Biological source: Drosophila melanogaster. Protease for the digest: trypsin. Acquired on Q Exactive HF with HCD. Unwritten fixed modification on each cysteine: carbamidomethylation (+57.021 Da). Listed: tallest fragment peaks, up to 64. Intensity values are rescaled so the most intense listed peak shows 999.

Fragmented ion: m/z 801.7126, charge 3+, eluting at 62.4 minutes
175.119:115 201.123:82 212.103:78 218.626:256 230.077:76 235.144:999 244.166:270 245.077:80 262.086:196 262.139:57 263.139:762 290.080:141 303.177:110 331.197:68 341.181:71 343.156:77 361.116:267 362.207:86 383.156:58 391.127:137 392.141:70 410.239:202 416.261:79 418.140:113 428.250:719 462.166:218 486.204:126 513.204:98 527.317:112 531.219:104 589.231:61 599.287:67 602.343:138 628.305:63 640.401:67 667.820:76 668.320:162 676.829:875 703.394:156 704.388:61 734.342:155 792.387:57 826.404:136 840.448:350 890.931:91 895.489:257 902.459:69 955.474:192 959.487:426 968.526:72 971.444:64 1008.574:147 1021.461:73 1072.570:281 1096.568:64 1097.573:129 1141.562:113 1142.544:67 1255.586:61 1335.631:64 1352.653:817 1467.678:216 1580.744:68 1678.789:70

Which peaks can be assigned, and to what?
  175.119 y1
  201.123 internal VT
  212.103 internal PN
  235.144 a2
  262.086 internal TC
  263.139 b2
  290.080 internal CE
  303.177 y2
  361.116 internal CEA
  362.207 b3
  391.127 internal TCE
  416.261 y3
  462.166 internal TCEA
  602.343 y4
  628.305 y9++
  667.820 y10-H2O++
  668.320 y10-NH3++
  676.829 y10++
  703.394 y5
  734.342 y11++
  826.404 y13++
  840.448 y6
  890.931 y14++
  955.474 y7
  1021.461 y16++
  1141.562 y8
  1255.586 y9
  1335.631 y10-NH3
  1352.653 y10
  1467.678 y11
  1580.744 y12

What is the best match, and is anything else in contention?
VYVTCEAIDPNWDHTWIQR
Confidence: almost certain
Alternative assignments: n/a
Apparently also in the isolation window: GMNDLLGM[+15.9949]DLVPSPK (2+, m/z 801.90): y2 244.166, y3 331.197, b4 418.140, y4 428.250, y5 527.317, b5 531.219, y6 640.401, y9 959.487, y10 1072.570